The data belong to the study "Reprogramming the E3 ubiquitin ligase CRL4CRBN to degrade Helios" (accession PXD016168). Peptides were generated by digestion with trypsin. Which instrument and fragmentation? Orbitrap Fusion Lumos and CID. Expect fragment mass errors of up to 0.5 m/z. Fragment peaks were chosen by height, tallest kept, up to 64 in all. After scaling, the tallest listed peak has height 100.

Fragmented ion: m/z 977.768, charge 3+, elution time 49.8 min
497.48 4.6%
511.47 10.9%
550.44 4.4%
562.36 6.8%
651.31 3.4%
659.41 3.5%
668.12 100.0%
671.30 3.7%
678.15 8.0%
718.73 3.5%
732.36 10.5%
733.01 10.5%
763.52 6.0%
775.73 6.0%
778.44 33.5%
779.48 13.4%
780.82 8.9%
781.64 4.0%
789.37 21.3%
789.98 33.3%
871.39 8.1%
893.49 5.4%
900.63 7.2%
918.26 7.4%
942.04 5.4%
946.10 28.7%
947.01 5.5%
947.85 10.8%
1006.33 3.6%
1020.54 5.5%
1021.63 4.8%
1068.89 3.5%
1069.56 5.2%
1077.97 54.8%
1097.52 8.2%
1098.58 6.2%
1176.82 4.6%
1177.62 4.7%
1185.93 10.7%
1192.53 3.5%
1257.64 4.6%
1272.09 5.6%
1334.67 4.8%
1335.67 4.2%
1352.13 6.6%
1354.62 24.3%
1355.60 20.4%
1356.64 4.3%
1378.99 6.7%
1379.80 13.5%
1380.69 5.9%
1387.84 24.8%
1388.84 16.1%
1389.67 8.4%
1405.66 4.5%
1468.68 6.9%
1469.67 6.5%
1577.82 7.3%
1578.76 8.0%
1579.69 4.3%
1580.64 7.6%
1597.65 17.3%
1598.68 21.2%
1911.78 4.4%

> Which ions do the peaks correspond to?
- 562.36: y4
- 778.44: y6 +SE
- 893.49: y7 +D
- 1097.52: y9 +GF
- 1257.64: y10 +C(cam)
- 1354.62: y11 +P
- 678.15: y11(2+)
- 1468.68: y12 +N
- 1597.65: y13 +E
- 511.47: b4(2+)
- 1334.67: b7 +PTD
- 668.12: b7(2+)
- 732.36: b8(2+) +E
- 1577.82: b9 +N
- 789.37: b9(2+)
- 918.26: b11(2+) +PC(cam)
- 1077.97: b14(2+) +GFD
- 1185.93: b16(2+) +SE
- 1378.99: b19(2+) +C(cam)LN
- 1580.64: y13-17
- 779.48: y6 13C
- 1098.58: y9 13C
- 1335.67: b7 13C
- 1355.60: y11 13C
- 1469.67: y12 13C
- 1578.76: b9 13C
- 1598.68: y13 13C

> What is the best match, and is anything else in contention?
(tmt)-C(cam)NC(cam)K(tmt)PTDENPC(cam)GFDSEC(cam)LNR
Match probability: 99%
Alternative assignments: n/a

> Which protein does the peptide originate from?
Histone-lysine N-methyltransferase NSD2 (NSD2, O96028), residues 1016 to 1035.

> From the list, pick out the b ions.
b4, b7, b8, b9, b11, b14, b16 and b19.

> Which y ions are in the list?
y4, y6, y7, y9, y10, y11, y12 and y13.

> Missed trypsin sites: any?
No, none.